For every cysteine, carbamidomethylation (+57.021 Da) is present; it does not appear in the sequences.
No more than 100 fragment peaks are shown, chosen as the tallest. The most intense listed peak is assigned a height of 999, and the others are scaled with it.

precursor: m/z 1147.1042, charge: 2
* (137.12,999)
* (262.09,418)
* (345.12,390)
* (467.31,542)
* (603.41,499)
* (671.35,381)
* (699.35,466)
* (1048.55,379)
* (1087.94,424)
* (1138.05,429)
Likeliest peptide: K(+8.01)TCTTVAFTQVNSEDK(+8.01)GALAK(+8.01) [60%]
Peak identities:
m/z 137.12: y1-H2O+
m/z 467.31: y5+
m/z 603.41: y6+
m/z 699.35: b6+
m/z 1048.55: y10+

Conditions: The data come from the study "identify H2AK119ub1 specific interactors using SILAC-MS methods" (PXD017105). Sampled organism(s): Homo sapiens. The proteins had been digested by trypsin. Instrument: Q Exactive; fragmentation: HCD.